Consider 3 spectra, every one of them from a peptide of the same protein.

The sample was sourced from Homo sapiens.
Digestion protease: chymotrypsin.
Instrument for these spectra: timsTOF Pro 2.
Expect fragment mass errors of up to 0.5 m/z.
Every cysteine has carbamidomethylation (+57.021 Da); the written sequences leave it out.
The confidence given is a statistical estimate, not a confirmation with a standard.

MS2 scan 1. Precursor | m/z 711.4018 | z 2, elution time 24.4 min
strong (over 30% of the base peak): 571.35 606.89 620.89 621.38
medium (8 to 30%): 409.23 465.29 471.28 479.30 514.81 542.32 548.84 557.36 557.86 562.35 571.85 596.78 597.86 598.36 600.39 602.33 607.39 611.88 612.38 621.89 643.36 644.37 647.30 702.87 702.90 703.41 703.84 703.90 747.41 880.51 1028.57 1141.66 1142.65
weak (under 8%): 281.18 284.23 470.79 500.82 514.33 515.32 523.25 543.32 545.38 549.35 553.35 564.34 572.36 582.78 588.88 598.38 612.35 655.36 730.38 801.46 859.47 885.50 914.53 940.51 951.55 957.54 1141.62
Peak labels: {"y2 +VY": 281.18, "y4 +AL": 465.29, "y5 +V": 564.34, "y8 +TSK": 880.51, "y9 +A": 951.55, "y11(2+) +KD": 597.86, "b4": 471.28, "b5 +A": 542.32, "b6 +T": 643.36, "b7 +S": 730.38, "b9 +KV": 957.54, "b9(2+)": 479.30, "b10 +A": 1028.57, "b10(2+)": 514.81, "b11 +L": 1141.66, "b11(2+)": 571.35, "b12(2+) +V": 620.89, "y11-18(2+)": 588.88, "b9-17": 940.51, "a5": 514.33, "b5 iso1": 543.32}
Assignment: NLKDATSKVALVY
Match probability: 99%
Other possibilities: n/a

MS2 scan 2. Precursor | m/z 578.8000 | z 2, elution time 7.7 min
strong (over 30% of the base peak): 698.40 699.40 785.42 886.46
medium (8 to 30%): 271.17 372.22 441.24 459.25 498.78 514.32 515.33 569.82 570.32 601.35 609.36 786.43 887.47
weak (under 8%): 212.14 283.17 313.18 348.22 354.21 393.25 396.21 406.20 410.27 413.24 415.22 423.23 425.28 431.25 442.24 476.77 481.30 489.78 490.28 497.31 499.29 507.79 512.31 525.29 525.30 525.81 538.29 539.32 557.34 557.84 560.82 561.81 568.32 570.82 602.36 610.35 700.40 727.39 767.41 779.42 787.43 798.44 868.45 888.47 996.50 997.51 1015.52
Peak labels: {"y6": 514.32, "y7 +S": 601.35, "y8 +P": 698.40, "y9 +S": 785.42, "y9(2+)": 393.25, "y10 +T": 886.46, "y11(2+) +Q": 507.79, "b3 +AAQ": 271.17, "b4 +T": 372.22, "b5 +S": 459.25, "y6-17": 497.31, "y9-18": 767.41, "y11-17": 997.51, "b4-18": 354.21, "b5-18": 441.24, "b6-18": 538.29, "a5": 431.25, "b11(2+) or y11-18(2+)": 498.78, "p-18(2+)": 569.82, "y6 iso1": 515.33, "y7 iso1": 602.36, "y8 iso1": 699.40, "y9 iso1": 786.43, "y10 iso1": 887.47}
Assignment: AAQTSPSPKAGAA
Match probability: 99%
Other possibilities: n/a

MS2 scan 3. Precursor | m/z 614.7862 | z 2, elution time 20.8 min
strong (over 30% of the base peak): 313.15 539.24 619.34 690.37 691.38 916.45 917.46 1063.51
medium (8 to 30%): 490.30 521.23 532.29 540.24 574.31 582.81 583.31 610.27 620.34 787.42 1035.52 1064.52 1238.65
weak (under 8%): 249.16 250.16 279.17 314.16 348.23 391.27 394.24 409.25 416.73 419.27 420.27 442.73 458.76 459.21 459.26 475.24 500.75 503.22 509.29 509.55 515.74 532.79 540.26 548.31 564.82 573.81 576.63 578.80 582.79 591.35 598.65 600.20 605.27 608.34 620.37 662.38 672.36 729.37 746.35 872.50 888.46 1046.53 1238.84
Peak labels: {"y2 +FM(+15.99)": 313.15, "y4 +PE": 539.24, "y5 +A": 610.27, "b4": 419.27, "b5 +A": 490.30, "b6 +E": 619.34, "b7 +A": 690.37, "b8 +P": 787.42, "b9 +E": 916.45, "b10 +F": 1063.51, "b10(2+)": 532.29, "y4-18": 521.23, "b7-18": 672.36, "a4": 391.27, "a6": 591.35, "a7": 662.38, "a9": 888.46, "a10": 1035.52, "y4 iso1": 540.24, "b6 iso1": 620.34, "b7 iso1": 691.38, "b9 iso1": 917.46, "b10 iso1": 1064.52}
Assignment: APIHAEAPEFM(+15.99)
Match probability: 99%
Other possibilities: n/a

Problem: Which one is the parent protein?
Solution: ATP synthase F(1) complex subunit beta, mitochondrial (ATP5F1B, P06576).

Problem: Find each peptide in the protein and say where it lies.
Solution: AAQTSPSPKAGAA (47-59), APIHAEAPEFM (164-174), NLKDATSKVALVY (257-269).

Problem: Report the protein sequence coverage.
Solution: 37 of 529 residues covered (7%).